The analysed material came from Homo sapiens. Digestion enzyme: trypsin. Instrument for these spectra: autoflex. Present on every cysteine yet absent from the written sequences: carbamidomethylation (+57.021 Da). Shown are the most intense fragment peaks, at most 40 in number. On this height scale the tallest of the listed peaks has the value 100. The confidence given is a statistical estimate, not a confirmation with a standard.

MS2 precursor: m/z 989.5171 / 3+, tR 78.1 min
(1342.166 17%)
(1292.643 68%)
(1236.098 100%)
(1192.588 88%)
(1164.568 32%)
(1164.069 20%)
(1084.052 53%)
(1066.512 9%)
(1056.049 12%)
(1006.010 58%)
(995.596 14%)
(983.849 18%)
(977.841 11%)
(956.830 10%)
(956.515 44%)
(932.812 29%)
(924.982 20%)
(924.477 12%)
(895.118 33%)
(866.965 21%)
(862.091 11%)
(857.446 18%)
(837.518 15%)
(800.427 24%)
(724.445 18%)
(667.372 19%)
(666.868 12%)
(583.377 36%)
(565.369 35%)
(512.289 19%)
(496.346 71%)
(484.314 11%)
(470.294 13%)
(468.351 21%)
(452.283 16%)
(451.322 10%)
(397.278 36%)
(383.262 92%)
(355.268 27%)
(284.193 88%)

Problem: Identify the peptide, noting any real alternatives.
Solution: VALVLSGCGVYDGTEIHEASAILVHLSR (confidence 0.99)

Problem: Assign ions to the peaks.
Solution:
m/z 512.289: y(4)
m/z 724.445: y(6)
m/z 837.518: y(7)
m/z 995.596: y(9)
m/z 666.868: y(12)²⁺
m/z 866.965: y(16)²⁺
m/z 924.477: y(17)²⁺
m/z 1006.010: y(18)²⁺
m/z 1084.052: y(20)²⁺
m/z 1164.069: y(21)²⁺
m/z 1192.588: y(22)²⁺
m/z 1236.098: y(23)²⁺
m/z 1292.643: y(24)²⁺
m/z 1342.166: y(25)²⁺
m/z 895.118: y(25)³⁺
m/z 932.812: y(26)³⁺
m/z 284.193: b(3)
m/z 383.262: b(4)
m/z 496.346: b(5)
m/z 583.377: b(6)
m/z 800.427: b(8)
m/z 857.446: b(9)
m/z 956.515: b(10)
m/z 565.369: b(6)-H2O
m/z 355.268: a(4)
m/z 468.351: a(5)
m/z 397.278: int. ALVL
m/z 667.372: y(12)²⁺ iso1
m/z 924.982: y(17)²⁺ iso1
m/z 1164.568: y(21)²⁺ iso1